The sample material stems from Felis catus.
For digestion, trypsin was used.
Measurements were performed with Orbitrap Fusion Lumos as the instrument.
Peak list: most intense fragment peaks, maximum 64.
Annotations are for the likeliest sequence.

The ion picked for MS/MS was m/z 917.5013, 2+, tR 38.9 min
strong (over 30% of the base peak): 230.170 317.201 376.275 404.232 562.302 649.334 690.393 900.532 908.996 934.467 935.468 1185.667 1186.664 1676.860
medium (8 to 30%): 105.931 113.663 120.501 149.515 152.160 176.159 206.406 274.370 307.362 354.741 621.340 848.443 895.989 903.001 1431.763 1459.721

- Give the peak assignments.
  - 230.170: cleaved tag
- 317.201: b1
- 376.275: y1
- 404.232: b2
- 562.302: b4
- 621.340: a5
- 649.334: b5
- 690.393: y4
- 900.532: y6
- 908.996: p-NH3++
- 934.467: b8
- 935.468: b8 isotope
- 1185.667: y9
- 1186.664: y9 isotope

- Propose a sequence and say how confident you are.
  (tmt)-SSTGSPTSPLNAEK(tmt), 99%

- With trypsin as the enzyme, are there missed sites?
  No site was missed.

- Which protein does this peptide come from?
  Myosin light chain kinase, smooth muscle (MYLK, A0ABI7XV90), residues 1924 to 1937.

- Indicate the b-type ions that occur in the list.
  b1, b2, b4, b5 and b8.

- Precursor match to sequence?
  We calculate m/z 917.5016, so the error is -0.3 ppm.